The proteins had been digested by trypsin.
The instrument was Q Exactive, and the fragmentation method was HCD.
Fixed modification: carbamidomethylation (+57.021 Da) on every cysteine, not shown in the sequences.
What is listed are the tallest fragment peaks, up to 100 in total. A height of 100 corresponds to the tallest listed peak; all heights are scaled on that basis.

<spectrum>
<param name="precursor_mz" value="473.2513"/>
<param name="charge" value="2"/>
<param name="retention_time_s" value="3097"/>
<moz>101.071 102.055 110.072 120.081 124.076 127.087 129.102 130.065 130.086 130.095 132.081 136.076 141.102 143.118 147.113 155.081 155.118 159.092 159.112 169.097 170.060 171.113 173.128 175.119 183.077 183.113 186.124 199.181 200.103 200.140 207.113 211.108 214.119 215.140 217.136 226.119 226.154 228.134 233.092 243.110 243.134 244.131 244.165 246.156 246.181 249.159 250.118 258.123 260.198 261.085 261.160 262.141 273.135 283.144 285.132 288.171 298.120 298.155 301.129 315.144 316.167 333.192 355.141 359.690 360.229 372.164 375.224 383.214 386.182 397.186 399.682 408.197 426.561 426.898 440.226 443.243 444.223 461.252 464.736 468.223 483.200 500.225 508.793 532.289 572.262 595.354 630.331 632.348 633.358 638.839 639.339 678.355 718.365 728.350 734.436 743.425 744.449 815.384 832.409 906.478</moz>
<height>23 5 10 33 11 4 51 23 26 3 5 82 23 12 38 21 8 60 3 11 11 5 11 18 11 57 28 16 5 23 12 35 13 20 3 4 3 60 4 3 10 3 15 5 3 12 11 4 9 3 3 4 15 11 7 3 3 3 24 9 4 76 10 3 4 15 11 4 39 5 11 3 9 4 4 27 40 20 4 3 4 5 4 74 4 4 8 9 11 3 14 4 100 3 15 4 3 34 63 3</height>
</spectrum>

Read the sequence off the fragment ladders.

The precursor at m/z 473.2513 with charge 2+ has a neutral mass of 944.488 Da.

The y-ion series, read from the C-terminus, with a start of 19.018 (water plus a proton):
y1 147.113: +128.095 = K
y2 333.192: +186.079 = W
y3 461.252: +128.060 = Q
y4 532.289: +71.037 = A
y5 718.365: +186.076 = W
y6 832.409: +114.044 = N
Last y ion to whole peptide (MH+): 113.09 = L/I

This spectrum was matched to INWAQWK, which has a computed mass of 944.487 Da. The steps do not tell L from I, so the letters chosen there are not shown by the ladders.

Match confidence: 99%
Labelled peaks: 101.071 imm Q | 129.102 y1-18 | 130.086 y1-17 | 147.113 y1 | 159.092 imm W | 200.103 AQ internal | 200.140 a2 | 211.108 b2-17 | 228.134 b2 | 258.123 WA internal | 273.135 NW-28 internal | 301.129 NW internal | 315.144 QW internal | 316.167 y2-17 | 333.192 y2 | 359.690 y5(2+) | 372.164 NWA internal | 386.182 WAQ internal | 397.186 b3-17 | 408.197 y6-17(2+) | 443.243 y3-18 | 444.223 y3-17 | 461.252 y3 | 464.736 precursor-17(2+) | 468.223 b4-17 | 500.225 NWAQ internal | 532.289 y4 | 572.262 WAQW internal | 718.365 y5 | 815.384 y6-17 | 832.409 y6